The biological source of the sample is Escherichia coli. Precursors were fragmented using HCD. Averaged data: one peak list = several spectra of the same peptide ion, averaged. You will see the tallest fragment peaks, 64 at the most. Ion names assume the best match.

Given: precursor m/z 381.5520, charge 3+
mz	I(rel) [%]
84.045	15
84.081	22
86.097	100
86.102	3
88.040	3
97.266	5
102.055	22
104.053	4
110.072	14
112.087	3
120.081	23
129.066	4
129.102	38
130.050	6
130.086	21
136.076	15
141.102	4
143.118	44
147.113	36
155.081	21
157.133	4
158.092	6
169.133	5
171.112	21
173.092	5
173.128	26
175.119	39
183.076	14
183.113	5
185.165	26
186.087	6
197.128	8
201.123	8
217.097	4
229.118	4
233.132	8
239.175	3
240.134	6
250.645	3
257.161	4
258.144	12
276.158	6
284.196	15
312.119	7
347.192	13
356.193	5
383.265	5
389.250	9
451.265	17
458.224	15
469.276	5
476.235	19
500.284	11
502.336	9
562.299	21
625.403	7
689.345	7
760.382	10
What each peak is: 86.10 (imm(L/I)), 143.12 (a2), 129.10 (y1-H2O), 147.11 (y1), 102.06 (imm(E)), 84.08 (imm(K-NH3)), 130.09 (y1-NH3), 171.11 (b2), 476.24 (y4), 284.20 (b3), 458.22 (y4-H2O), 84.05 (imm(E-H2O)), 347.19 (y3), 258.14 (y2-H2O), 760.38 (y8), 201.12 (int. VE-CO), 689.35 (y7), 276.16 (y2), 186.09 (int. AGG), 383.27 (b4), 229.12 (int. VE), 129.07 (int. AG)
Suggested sequence: AVLVAGGVEAEK, probability 99%
PTMs: none; Intensity explained: 55%; Bond coverage: 8 of 11; From protein: DNA-directed RNA polymerase subunit beta (rpoB, P0A8V2); Location: 977-988; Stretches of unproven order: A1-V2, G6-V8